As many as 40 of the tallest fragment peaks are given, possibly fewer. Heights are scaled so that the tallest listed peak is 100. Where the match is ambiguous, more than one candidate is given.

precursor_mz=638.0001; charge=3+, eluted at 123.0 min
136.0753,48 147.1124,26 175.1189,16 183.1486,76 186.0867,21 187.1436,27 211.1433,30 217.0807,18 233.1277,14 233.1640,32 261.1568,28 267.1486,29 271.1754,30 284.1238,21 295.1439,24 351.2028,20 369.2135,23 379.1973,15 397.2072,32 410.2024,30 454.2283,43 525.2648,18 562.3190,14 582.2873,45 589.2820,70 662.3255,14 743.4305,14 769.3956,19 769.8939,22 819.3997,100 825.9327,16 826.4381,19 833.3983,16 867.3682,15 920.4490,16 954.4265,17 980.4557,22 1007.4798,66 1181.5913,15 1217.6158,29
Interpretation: (-17.03)-QATLGAGLPISTPC(+57.02)TTVNK 99%
Calculated monoisotopic mass: 1910.9772 Da | Share of listed intensity explained: 55% | Organism: Mus musculus | Residues whose order the peaks leave open: Q1-T3, P9-I10, P13-C14, T15-V17
Peak annotations:
136.0753,48[unassigned] 147.1124,26[y1] 175.1189,16[unassigned] 183.1486,76[int. LP-CO] 186.0867,21[int. GAG] 187.1436,27[unassigned] 211.1433,30[int. LP] 217.0807,18[unassigned] 233.1277,14[unassigned] 233.1640,32[unassigned] 261.1568,28[y2] 267.1486,29[unassigned] 271.1754,30[unassigned] 284.1238,21[b3] 295.1439,24[unassigned] 351.2028,20[unassigned] 369.2135,23[a4] 379.1973,15[b4-H2O] 397.2072,32[b4] 410.2024,30[y7^2+] 454.2283,43[b5] 525.2648,18[b6] 562.3190,14[y5] 582.2873,45[b7] 589.2820,70[unassigned] 662.3255,14[unassigned] 743.4305,14[unassigned] 769.3956,19[unassigned] 769.8939,22[unassigned] 819.3997,100[y7] 825.9327,16[unassigned] 826.4381,19[unassigned] 833.3983,16[unassigned] 867.3682,15[unassigned] 920.4490,16[y8] 954.4265,17[unassigned] 980.4557,22[unassigned] 1007.4798,66[y9] 1181.5913,15[unassigned] 1217.6158,29[y11]

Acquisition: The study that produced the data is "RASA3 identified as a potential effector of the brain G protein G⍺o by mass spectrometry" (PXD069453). Derived from Mus musculus. Experimental condition: material: whole brain lysate immunoprecipitate; treatment: anti-Gαo IP, GDP; dose: 100 µM nucleotide; extract: gel plug in-gel tryptic digest. Peptides were produced with trypsin as the protease. For these measurements the instrument was Q Exactive Plus and fragmentation was done by HCD.